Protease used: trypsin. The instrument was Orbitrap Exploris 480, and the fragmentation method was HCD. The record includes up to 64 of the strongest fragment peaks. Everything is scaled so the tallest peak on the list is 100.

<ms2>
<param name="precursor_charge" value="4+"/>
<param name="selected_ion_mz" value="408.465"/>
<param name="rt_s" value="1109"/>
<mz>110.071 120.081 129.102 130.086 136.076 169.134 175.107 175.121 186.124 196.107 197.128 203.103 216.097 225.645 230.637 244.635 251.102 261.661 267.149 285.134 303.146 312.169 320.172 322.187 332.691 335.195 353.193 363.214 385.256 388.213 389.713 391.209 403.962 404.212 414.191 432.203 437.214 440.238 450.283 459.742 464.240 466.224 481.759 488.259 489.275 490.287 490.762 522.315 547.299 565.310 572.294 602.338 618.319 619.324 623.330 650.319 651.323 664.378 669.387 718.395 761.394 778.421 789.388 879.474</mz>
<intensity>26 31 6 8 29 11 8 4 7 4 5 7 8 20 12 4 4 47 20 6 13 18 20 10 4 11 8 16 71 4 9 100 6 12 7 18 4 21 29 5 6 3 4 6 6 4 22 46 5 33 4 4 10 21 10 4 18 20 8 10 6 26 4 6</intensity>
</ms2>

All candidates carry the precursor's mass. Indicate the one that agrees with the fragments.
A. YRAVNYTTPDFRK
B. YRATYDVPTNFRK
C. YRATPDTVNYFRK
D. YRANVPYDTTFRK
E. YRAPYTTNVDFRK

The answer is E. The matched b and y ions number 7 for A, 5 for B, 5 for C, 5 for D and 17 for E.

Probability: 99%
Peak labels: 120.081: Imm-F | 129.102: y1-H2O | 130.086: y1-NH3 | 136.076: Imm-Y | 175.107: int(TT-CO) | 196.107: b3 2+ | 203.103: int(TT) | 216.097: int(TN) | 225.645: y3 2+ | 244.635: b4 2+ | 303.146: b2-NH3 | 320.172: b2 | 332.691: y5 2+ | 363.214: a3 | 389.713: y6 2+ | 391.209: b3 | 403.962: precursor-H2O 4+ | 404.212: precursor-NH3 4+ | 440.238: y7 2+ | 450.283: y3 | 481.759: y8-H2O 2+ | 488.259: b4 | 490.762: y8 2+ | 547.299: y4-H2O | 565.310: y4 | 572.294: y9 2+ | 623.330: a5 | 651.323: b5 | 664.378: y5 | 761.394: y6-NH3 | 778.421: y6 | 879.474: y7